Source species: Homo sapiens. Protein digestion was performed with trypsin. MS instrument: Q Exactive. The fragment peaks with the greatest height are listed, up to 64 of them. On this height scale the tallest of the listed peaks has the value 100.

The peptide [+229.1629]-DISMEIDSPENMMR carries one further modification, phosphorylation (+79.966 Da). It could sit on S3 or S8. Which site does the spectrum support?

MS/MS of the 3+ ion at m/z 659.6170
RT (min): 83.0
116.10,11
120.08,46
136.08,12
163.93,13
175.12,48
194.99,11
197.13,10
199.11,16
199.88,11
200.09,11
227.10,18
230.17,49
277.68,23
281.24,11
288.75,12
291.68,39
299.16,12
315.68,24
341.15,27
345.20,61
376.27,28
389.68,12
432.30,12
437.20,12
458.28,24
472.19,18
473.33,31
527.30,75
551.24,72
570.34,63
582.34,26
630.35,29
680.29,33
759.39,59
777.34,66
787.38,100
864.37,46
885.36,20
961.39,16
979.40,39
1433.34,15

The modification resides on S3; written in full, [+229.1629]-DIS[+79.9663]MEIDSPENMMR. Take y(7) at 864.37, b(5) at 885.36 and y(8) at 979.40: this evidence fits S3 and not S8.

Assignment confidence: very high
Fragment assignments: 175.12 (y(1)), 199.11 (int(PE-CO)), 227.10 (int(PE)), 230.17 (tag ion), 341.15 (int(PEN)), 345.20 (b(1)), 437.20 (y(3)), 458.28 (b(2)), 472.19 (int(PENM)), 527.30 (b(3)-H3PO4), 551.24 (y(4)), 680.29 (y(5)), 777.34 (y(6)), 787.38 (b(5)-H3PO4), 864.37 (y(7)), 885.36 (b(5)), 961.39 (y(8)-H2O), 979.40 (y(8))